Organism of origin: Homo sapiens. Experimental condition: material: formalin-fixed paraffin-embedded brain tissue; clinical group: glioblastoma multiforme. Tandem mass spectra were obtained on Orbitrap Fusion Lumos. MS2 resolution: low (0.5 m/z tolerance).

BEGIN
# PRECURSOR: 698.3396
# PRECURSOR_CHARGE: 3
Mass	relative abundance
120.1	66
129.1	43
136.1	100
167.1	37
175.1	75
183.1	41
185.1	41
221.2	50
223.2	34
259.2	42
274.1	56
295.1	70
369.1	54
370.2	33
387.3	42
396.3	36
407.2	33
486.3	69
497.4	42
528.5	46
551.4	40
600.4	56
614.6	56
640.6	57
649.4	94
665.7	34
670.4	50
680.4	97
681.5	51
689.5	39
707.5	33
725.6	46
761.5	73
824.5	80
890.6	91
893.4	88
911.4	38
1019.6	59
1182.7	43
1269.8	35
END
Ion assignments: 136.1 imm(Y); 890.6 y7; 824.5 b8; 175.1 y1; 761.5 y6; 486.3 y4; 120.1 imm(F); 1019.6 y8; 274.1 y2; 614.6 y5; 725.6 b7; 1182.7 y9; 129.1 a1; 387.3 y3; 911.4 b9 or b17-98^2; 396.3 b4-98; 1269.8 y10; 665.7 prec-98^3
Match: RGS(+79.97)ISSGVSYEEFQVLVR
P(correct): 0.55
Lower-ranked matches: RGSIS(+79.97)SGVSYEEFQVLVR 0.35; RGSISS(+79.97)GVSYEEFQVLVR 0.05
Organism: Homo sapiens; Observed mass: 2091.997 Da